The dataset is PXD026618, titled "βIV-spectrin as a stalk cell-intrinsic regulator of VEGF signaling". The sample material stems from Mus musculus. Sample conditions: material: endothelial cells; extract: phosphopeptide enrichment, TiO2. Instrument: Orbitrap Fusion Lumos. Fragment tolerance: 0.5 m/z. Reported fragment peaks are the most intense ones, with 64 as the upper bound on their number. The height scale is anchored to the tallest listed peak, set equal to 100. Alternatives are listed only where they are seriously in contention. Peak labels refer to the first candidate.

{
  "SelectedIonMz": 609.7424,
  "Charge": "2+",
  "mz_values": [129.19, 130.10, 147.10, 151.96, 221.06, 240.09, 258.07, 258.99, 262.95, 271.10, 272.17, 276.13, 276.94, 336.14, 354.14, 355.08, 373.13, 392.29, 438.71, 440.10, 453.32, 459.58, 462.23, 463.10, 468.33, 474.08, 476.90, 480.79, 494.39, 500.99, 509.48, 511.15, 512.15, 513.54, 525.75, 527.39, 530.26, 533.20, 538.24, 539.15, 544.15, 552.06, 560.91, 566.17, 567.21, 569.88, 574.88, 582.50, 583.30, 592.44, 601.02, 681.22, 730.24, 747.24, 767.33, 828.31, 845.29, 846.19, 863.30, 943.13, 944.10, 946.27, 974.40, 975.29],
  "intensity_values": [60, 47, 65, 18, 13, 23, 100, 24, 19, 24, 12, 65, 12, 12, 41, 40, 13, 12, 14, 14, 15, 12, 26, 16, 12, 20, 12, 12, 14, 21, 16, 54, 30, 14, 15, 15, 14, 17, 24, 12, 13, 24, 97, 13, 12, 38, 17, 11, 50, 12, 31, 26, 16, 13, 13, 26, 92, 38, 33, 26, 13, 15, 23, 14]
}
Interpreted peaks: a1 (129.19); y1 (147.10); b2 (271.10); y2 (276.13); b3-98 (354.14); y3-18 (373.13); y4 (538.24); precursor-98^2+ (560.91); b4 (566.17); b5-98 (583.30); precursor-18^2+ (601.02); b5 (681.22); b6-98 (730.24); y6 (767.33); b6 (828.31); b7-98 (845.29); b7-98 isotope (846.19); b8-98 (974.40); b8-98 isotope (975.29)
Likeliest peptide: RNT[Phospho]NDFDEK
Estimated confidence: 99%
Molecular formula: C46H72N15O22P
Monoisotopic mass: 1217.4714 Da
Precursor error: -0.9 ppm
Matched intensity: 44%
Protein's organism: Mus musculus